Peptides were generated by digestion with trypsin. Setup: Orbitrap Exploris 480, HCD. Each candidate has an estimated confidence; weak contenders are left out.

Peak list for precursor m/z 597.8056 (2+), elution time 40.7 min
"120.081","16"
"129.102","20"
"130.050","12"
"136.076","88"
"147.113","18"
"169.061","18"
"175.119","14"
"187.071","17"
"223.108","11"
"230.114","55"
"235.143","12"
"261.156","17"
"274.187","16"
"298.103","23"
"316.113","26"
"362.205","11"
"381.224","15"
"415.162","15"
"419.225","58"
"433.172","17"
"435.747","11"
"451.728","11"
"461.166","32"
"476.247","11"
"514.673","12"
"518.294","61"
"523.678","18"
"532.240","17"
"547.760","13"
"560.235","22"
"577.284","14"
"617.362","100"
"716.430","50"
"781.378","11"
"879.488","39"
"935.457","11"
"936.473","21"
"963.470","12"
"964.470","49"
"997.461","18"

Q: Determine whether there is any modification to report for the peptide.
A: No modifications to list.

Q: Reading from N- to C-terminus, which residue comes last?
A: Lysine, K.

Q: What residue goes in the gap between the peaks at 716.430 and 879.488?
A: Observed 163.058, residue mass 163.063, matched to tyrosine (Y).

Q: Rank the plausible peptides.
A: EGEYVVVGTNK
Posterior probability: 99%

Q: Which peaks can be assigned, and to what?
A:
129.102	y1-18
136.076	imm. Y
147.113	y1
169.061	b2-18
187.071	b2
261.156	y2
298.103	b3-18
316.113	b3
362.205	y3
419.225	y4
461.166	b4-18
518.294	y5
560.235	b5-18
617.362	y6
716.430	y7
879.488	y8

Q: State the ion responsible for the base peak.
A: The ion at m/z 617.362 is y6, corresponding to the last 6 residues (VVGTNK), charge 1+.

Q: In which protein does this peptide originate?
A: Kinesin family member 13B (Kif13b, A0ABK0LK29), residues 1793 to 1803.

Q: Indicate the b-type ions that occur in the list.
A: b2 and b3.